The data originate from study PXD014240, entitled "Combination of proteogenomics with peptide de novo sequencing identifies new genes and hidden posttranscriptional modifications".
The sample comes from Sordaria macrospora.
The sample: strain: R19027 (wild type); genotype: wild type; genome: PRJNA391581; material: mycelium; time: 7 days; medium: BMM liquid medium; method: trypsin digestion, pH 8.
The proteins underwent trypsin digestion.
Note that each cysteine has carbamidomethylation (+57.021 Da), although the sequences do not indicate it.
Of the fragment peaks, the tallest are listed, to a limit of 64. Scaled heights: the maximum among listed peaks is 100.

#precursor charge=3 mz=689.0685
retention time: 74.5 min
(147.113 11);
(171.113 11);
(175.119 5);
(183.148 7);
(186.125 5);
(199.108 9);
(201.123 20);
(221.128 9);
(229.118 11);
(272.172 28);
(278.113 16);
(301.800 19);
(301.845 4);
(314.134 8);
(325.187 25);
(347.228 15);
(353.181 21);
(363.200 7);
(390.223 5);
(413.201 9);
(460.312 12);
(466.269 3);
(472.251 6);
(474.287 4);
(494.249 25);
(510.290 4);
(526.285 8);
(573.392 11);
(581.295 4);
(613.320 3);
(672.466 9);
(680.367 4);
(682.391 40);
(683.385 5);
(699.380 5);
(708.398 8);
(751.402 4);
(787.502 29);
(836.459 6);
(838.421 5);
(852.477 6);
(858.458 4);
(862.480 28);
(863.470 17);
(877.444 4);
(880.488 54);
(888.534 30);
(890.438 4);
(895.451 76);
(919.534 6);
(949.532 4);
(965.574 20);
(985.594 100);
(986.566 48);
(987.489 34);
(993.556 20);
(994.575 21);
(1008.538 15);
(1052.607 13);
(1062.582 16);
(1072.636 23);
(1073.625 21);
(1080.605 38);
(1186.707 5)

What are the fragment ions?
y1 at 147.113, internal PT-CO at 171.113, internal PT at 199.108, a2 at 201.123, b2 at 229.118, internal PTD at 314.134, y3 at 347.228, b7^2+ at 390.223, internal PTDV at 413.201, y4 at 460.312, b4 at 472.251, internal PTDVL at 526.285, y5 at 573.392, y6 at 672.466, b6 at 682.391, precursor-NH3^3+ at 683.385, y7 at 787.502, b8-H2O at 862.480, b8-NH3 at 863.470, b8 at 880.488, y8 at 888.534, a9 at 965.574, y9 at 985.594, b9 at 993.556, a10 at 1052.607, b10-H2O at 1062.582, y10 at 1072.636, b10 at 1080.605

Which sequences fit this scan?
  VESRPLPTLSPTDVLISIK [high]
Looks chimeric with: QGALLGSAVEYAAK (2+, m/z 689.37): y5 at 581.295, y7 at 751.402, y9 at 895.451, y10 at 1008.538